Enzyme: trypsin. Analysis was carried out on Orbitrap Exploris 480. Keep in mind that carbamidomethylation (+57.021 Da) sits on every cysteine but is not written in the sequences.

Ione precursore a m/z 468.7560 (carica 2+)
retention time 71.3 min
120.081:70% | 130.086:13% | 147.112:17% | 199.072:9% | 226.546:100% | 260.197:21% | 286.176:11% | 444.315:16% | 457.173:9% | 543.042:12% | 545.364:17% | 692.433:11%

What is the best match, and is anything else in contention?
- EDFTALLK	confident, 99%

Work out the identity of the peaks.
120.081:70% [Imm-F] | 130.086:13% [y1-NH3] | 147.112:17% [y1] | 199.072:9% [unknown] | 226.546:100% [unknown] | 260.197:21% [y2] | 286.176:11% [TAL internal] | 444.315:16% [y4] | 457.173:9% [unknown] | 543.042:12% [unknown] | 545.364:17% [y5] | 692.433:11% [y6]

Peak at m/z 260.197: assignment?
The peak at m/z 260.197 comes from y2, that is, the last 2 residues (LK), charge 1+.